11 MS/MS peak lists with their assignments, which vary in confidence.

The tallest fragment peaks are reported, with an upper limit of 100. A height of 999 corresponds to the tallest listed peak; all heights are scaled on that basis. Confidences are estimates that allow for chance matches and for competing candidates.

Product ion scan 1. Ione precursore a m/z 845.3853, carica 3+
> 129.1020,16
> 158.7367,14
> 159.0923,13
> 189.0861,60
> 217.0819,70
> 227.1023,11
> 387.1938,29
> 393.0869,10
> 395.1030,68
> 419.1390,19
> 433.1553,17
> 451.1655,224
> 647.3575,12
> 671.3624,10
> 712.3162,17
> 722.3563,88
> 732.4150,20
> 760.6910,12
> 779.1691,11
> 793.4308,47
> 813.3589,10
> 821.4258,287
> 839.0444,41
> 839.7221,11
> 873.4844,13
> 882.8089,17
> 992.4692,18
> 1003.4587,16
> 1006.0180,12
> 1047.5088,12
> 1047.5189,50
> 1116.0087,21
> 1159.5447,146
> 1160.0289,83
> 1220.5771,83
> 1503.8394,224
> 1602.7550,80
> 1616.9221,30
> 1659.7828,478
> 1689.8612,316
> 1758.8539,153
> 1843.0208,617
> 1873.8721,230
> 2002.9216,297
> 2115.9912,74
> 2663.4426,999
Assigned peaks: 732.4150 -> y7, 1602.7550 -> y15, 1659.7828 -> y16, 1758.8539 -> y17, 1873.8721 -> y18, 2002.9216 -> y19, 2115.9912 -> y20, 1116.0087 -> y21(2+), 1159.5447 -> y22(2+), 217.0819 -> b2, 419.1390 -> b4, 189.0861 -> a2, 839.7221 -> parent-17(3+), 159.0923 -> W immonium
Peptide candidates: {"SESDLEDVGPTAEWNGDGSGSLRR": 0.90}
Modified residues: none
Bond coverage: 9 of 23
Species: Homo sapiens
Precursor neutral mass: 2533.134 Da

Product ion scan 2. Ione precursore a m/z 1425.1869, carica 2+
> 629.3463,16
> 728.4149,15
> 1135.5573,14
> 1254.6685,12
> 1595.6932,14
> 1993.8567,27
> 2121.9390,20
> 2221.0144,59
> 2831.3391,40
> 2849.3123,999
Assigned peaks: 1135.5573 -> y9, 1595.6932 -> y13, 1993.8567 -> y16, 2121.9390 -> y17, 2221.0144 -> y18, 629.3463 -> b6, 728.4149 -> b7, 1254.6685 -> b11
Peptide candidates: {"SSILLDVKPWDDETDMAKLEEC[+57.0215]VR": 0.60}
Precursor neutral mass: 2848.359 Da

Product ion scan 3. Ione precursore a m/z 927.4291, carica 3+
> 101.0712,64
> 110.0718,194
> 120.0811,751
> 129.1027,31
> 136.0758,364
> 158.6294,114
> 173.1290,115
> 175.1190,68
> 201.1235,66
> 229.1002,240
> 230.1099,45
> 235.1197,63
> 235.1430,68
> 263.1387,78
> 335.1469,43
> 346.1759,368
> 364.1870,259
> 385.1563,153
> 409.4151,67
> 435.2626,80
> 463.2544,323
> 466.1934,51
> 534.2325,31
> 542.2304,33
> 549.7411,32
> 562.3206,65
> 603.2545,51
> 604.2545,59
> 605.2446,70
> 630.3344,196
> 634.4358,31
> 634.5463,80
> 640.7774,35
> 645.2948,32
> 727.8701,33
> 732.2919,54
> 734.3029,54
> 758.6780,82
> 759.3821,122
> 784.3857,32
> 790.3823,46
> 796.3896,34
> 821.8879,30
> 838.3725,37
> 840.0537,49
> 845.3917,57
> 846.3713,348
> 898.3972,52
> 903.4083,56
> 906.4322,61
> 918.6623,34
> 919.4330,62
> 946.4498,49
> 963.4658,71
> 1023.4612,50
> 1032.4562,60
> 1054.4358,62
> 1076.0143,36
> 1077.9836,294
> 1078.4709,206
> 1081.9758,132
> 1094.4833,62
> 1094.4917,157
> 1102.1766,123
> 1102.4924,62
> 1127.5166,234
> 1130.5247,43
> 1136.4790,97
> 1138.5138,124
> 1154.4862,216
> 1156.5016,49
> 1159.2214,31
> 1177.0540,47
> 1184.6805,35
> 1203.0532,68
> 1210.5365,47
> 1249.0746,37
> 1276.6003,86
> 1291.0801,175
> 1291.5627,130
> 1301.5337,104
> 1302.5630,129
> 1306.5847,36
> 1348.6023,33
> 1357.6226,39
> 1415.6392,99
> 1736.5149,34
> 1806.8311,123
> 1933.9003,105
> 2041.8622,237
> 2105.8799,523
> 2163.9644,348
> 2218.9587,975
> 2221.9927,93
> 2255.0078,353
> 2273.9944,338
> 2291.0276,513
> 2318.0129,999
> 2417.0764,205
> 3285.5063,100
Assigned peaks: 175.1190 -> y1, 630.3344 -> y5, 759.3821 -> y6, 906.4322 -> y7, 963.4658 -> y8, 838.3725 -> y13(2+), 2105.8799 -> y17, 2218.9587 -> y18, 2318.0129 -> y19, 2417.0764 -> y20, 201.1235 -> b2, 364.1870 -> b3, 463.2544 -> b4, 562.3206 -> b5, 946.4498 -> y8-17, 604.2545 -> y10-18(2+), 2041.8622 -> y17-64, 346.1759 -> b3-18, 173.1290 -> a2, 435.2626 -> a4, 235.1430 -> int. YV-28, 263.1387 -> int. YV, 101.0712 -> Q immonium, 120.0811 -> F immonium, 136.0758 -> Y immonium
Peptide candidates: {"VTYVVLDEADRM[+15.9949]FDM[+15.9949]GFEPQVMR": 0.99}
Modified residues: oxidation on M12 and oxidation on M15
Bond coverage: 11 of 22
Species: Homo sapiens
Precursor neutral mass: 2779.265 Da

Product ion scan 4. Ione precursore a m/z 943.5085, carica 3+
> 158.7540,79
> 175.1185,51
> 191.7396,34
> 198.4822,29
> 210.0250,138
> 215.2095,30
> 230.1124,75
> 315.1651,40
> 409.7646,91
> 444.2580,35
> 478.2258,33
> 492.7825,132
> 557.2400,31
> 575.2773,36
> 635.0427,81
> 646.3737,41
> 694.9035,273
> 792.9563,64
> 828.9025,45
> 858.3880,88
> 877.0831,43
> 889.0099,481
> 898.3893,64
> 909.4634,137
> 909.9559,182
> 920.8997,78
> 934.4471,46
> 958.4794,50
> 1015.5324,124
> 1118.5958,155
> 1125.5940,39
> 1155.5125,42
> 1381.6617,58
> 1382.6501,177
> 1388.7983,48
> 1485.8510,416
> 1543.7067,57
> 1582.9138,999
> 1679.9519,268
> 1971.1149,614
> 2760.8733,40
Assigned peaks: 175.1185 -> y1, 444.2580 -> y8(2+), 492.7825 -> y9(2+), 646.3737 -> y12(2+), 1388.7983 -> y13, 694.9035 -> y13(2+), 1485.8510 -> y14, 1582.9138 -> y15, 1679.9519 -> y16, 889.0099 -> y17(2+), 1971.1149 -> y19, 858.3880 -> b8
Peptide candidates: {"VNQSENSVPPPPPPPPPLPPPPPNPIR": 0.90}
Modified residues: none
Bond coverage: 10 of 26
Species: Homo sapiens
Precursor neutral mass: 2827.504 Da

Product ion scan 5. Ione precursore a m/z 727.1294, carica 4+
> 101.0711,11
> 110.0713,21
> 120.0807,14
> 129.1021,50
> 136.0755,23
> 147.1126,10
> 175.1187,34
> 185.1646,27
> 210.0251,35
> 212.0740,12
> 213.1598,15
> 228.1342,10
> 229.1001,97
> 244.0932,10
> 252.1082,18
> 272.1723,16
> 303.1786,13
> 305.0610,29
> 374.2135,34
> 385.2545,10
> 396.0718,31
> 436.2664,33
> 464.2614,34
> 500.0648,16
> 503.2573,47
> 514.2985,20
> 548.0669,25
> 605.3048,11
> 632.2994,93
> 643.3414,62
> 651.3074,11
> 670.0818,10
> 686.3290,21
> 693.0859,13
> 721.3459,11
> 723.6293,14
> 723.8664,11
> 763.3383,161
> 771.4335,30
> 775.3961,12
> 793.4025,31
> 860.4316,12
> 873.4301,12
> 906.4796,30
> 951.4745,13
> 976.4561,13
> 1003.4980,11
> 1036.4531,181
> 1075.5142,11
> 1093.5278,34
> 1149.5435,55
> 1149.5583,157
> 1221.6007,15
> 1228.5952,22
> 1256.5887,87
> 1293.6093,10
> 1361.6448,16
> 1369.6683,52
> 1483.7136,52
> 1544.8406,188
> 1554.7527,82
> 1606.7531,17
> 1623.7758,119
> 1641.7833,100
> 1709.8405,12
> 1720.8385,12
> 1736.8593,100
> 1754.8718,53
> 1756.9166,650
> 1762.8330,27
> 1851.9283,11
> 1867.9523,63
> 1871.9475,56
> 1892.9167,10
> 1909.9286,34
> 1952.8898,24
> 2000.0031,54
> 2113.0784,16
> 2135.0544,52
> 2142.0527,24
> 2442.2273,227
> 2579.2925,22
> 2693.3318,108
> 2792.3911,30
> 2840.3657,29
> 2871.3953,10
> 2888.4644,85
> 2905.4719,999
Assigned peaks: 175.1187 -> y1, 272.1723 -> y2, 385.2545 -> y3, 514.2985 -> y4, 643.3414 -> y5, 771.4335 -> y6, 1544.8406 -> y12, 1756.9166 -> y14, 1871.9475 -> y15, 2000.0031 -> y16, 2113.0784 -> y17, 2442.2273 -> y20, 1221.6007 -> y20(2+), 2579.2925 -> y21, 860.4316 -> y21(3+), 2693.3318 -> y22, 2792.3911 -> y23, 213.1598 -> b2, 464.2614 -> b4, 793.4025 -> b7, 906.4796 -> b8, 1149.5583 -> b10, 1361.6448 -> b12, 873.4301 -> b15(2+), 1892.9167 -> b16, 1003.4980 -> b17(2+), 2135.0544 -> b18, 775.3961 -> b7-18, 1228.5952 -> b11-18, 185.1646 -> a2, 436.2664 -> a4, 2905.4719 -> parent, 101.0711 -> Q immonium, 110.0713 -> H immonium, 120.0807 -> F immonium
Peptide candidates: {"IVNHPTMLQDPDVREFLEKEELPR": 0.99}
Modified residues: none
Bond coverage: 18 of 23
Species: Homo sapiens
Precursor neutral mass: 2904.488 Da

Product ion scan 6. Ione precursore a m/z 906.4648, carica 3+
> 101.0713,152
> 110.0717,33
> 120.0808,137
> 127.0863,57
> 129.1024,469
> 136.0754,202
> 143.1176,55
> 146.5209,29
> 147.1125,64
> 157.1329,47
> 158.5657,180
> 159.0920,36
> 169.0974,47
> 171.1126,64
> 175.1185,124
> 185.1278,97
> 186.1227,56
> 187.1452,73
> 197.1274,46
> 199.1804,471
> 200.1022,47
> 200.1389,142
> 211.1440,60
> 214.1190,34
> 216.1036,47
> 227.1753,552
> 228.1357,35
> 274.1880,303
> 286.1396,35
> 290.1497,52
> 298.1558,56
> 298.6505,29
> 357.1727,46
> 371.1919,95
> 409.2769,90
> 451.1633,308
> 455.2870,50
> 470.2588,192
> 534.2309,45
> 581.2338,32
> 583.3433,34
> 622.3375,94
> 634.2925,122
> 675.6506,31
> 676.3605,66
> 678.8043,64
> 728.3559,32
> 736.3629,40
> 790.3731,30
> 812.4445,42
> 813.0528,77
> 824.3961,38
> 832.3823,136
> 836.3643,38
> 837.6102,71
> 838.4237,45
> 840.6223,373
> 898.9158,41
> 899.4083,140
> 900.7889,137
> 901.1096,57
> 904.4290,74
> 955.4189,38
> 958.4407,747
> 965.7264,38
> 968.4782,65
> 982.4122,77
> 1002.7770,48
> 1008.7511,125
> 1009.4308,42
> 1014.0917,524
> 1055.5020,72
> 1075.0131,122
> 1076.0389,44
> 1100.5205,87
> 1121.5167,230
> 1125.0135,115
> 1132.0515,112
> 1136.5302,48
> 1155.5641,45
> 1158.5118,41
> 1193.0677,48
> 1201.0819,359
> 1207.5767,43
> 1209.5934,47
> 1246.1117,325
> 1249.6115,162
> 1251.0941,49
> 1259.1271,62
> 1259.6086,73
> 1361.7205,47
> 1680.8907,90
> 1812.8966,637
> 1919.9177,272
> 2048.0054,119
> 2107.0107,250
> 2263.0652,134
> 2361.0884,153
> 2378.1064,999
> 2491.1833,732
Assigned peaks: 175.1185 -> y1, 274.1880 -> y2, 958.4407 -> y8, 1121.5167 -> y9, 1249.6115 -> y10, 838.4237 -> y14(2+), 1919.9177 -> y16, 2048.0054 -> y17, 1075.0131 -> y18(2+), 2263.0652 -> y19, 1132.0515 -> y19(2+), 2378.1064 -> y20, 2491.1833 -> y21, 1246.1117 -> y21(2+), 227.1753 -> b2, 455.2870 -> b4, 2361.0884 -> y20-17, 199.1804 -> a2, 900.7889 -> parent-17(3+), 157.1329 -> int. AL-28, 185.1278 -> int. AL, 101.0713 -> Q immonium, 136.0754 -> Y immonium
Peptide candidates: {"LLLDNTQIMNALQKYPNC[+57.0215]PTDVR": 0.99}
Modified residues: carbamidomethylation on C18
Bond coverage: 12 of 22
Species: Homo sapiens
Precursor neutral mass: 2716.373 Da

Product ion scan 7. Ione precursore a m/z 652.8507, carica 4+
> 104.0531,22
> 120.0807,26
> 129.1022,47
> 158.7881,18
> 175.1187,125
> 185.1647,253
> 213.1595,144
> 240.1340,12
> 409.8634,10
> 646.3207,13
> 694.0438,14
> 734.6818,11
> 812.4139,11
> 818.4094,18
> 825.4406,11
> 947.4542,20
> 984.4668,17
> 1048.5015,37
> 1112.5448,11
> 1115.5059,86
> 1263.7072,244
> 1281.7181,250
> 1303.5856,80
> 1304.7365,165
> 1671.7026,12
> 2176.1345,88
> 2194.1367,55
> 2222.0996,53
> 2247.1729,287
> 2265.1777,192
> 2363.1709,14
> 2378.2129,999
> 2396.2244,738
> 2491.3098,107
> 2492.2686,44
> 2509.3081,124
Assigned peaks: 175.1187 -> y1, 1281.7181 -> y11, 2194.1367 -> y19, 2265.1777 -> y20, 2396.2244 -> y21, 2509.3081 -> y22, 213.1595 -> b2, 1263.7072 -> y11-18, 2176.1345 -> y19-18, 2247.1729 -> y20-18, 2378.2129 -> y21-18, 2491.3098 -> y22-18, 2492.2686 -> y22-17, 185.1647 -> a2, 104.0531 -> M immonium
Peptide candidates: {"VLMATNRPDTLDPALMRPGRLDR": 0.90}
Modified residues: none
Bond coverage: 6 of 22
Species: Homo sapiens
Precursor neutral mass: 2607.374 Da

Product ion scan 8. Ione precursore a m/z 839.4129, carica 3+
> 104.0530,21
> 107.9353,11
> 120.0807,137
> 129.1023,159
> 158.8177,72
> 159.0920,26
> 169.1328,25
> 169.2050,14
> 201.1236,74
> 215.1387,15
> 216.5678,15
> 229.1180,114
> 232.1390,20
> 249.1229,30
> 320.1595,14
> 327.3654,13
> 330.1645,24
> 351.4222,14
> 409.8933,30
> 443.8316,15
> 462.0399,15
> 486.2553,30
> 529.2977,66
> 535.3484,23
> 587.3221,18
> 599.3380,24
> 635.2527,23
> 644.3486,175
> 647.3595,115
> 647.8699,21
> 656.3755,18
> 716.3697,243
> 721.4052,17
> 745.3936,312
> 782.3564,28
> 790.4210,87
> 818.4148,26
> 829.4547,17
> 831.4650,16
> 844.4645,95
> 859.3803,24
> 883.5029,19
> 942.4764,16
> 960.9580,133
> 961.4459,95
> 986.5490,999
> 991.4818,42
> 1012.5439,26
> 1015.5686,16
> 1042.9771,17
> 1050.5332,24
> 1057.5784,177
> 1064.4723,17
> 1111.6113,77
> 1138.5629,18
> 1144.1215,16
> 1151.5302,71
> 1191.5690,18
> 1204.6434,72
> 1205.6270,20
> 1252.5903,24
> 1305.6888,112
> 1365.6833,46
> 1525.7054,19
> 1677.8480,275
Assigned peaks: 232.1390 -> y2, 587.3221 -> y6, 644.3486 -> y7, 745.3936 -> y8, 844.4645 -> y9, 991.4818 -> y10, 1151.5302 -> y11, 215.1387 -> b2, 330.1645 -> b3, 1138.5629 -> b10, 1252.5903 -> b11, 1365.6833 -> b12, 1525.7054 -> b13, 104.0530 -> M immonium, 120.0807 -> F immonium
Peptide candidates: {"ITDFIKFDTGNLC[+57.0215]M[+15.9949]VTGGANLGR": 0.90}
Modified residues: carbamidomethylation on C13 and oxidation on M14
Bond coverage: 11 of 22
Species: Homo sapiens
Precursor neutral mass: 2515.217 Da

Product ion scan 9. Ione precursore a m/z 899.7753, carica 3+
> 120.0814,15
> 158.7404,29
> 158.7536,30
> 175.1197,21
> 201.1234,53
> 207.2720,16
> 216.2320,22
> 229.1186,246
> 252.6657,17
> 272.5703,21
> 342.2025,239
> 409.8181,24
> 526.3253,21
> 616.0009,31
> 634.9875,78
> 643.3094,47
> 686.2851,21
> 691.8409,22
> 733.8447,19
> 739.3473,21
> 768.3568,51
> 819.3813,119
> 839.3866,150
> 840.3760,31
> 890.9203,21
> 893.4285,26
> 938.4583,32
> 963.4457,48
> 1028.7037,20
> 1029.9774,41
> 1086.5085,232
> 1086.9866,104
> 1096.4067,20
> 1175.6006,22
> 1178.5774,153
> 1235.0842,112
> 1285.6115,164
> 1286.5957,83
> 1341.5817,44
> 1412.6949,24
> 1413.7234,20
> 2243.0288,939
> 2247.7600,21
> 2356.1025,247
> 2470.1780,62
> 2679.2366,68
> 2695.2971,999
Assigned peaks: 175.1197 -> y1, 768.3568 -> y6, 839.3866 -> y7, 938.4583 -> y8, 1285.6115 -> y11, 643.3094 -> y11(2+), 1086.5085 -> y19(2+), 2243.0288 -> y20, 2356.1025 -> y21, 1178.5774 -> y21(2+), 1235.0842 -> y22(2+), 229.1186 -> b2, 342.2025 -> b3, 526.3253 -> b5, 1412.6949 -> b13, 963.4457 -> y17-17(2+), 201.1234 -> a2, 120.0814 -> F immonium
Peptide candidates: {"VEIIANDQGNRTTPSYVAFTDTER": 0.80, "VEILANDQGNRTTPSYVAFTDTER": 0.10}
These differ only by I and L, which have the same mass.
Precursor neutral mass: 2696.304 Da

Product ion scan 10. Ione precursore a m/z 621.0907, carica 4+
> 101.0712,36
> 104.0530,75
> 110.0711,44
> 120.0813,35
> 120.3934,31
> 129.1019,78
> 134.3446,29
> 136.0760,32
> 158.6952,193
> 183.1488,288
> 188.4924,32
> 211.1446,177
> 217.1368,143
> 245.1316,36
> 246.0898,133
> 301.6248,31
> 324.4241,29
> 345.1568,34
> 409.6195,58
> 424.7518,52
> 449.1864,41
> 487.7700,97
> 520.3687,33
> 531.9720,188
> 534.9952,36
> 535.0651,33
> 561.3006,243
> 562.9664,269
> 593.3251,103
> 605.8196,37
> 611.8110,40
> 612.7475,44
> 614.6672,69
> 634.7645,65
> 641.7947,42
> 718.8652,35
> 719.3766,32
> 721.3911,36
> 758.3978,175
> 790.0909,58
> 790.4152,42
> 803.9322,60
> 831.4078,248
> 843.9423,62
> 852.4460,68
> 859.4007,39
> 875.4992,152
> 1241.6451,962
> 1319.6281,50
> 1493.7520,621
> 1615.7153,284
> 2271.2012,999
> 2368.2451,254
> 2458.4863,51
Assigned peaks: 831.4078 -> y8, 718.8652 -> y15(2+), 1493.7520 -> y16, 803.9322 -> y17(2+), 852.4460 -> y18(2+), 2271.2012 -> y23, 2368.2451 -> y24, 790.0909 -> y24(3+), 211.1446 -> b2, 875.4992 -> b8, 843.9423 -> y18-17(2+), 183.1488 -> a2, 110.0711 -> H immonium
Peptide candidates: {"LPPEKVNPLGGAVALGHPLGC[+57.0215]TGAR": 0.90}
Modified residues: carbamidomethylation on C21
Bond coverage: 7 of 24
Species: Homo sapiens
Precursor neutral mass: 2480.334 Da

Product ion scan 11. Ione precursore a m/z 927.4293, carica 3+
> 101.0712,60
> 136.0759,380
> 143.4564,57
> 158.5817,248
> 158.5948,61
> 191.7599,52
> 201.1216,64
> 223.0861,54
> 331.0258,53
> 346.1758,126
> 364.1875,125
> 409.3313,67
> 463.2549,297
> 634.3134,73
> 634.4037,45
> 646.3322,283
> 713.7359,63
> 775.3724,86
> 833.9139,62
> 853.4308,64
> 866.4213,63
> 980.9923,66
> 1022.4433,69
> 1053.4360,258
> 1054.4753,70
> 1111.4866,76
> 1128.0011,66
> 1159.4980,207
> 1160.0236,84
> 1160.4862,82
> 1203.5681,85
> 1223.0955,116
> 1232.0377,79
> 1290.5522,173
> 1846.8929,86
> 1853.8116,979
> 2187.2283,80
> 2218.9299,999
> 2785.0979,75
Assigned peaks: 646.3322 -> y5, 775.3724 -> y6, 1053.4360 -> y17(2+), 2218.9299 -> y18, 1159.4980 -> y19(2+), 201.1216 -> b2, 364.1875 -> b3, 463.2549 -> b4, 346.1758 -> b3-18, 101.0712 -> Q immonium, 136.0759 -> Y immonium
Peptide candidates: {"VTYVVLDEADRMFDM[+15.9949]GFEPQVM[+15.9949]R": 0.70, "VTYVVLDEADRM[+15.9949]FDMGFEPQVM[+15.9949]R": 0.20}
The site of the modification is ambiguous.
Species: Homo sapiens
Precursor neutral mass: 2779.266 Da

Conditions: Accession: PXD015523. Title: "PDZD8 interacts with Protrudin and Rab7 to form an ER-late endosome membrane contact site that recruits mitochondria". Sample species: Homo sapiens. Digest: trypsin. For these measurements the instrument was Q Exactive Plus. The peak lists were processed by MaxQuant, which moves fragments of known charge to their 1+ m/z.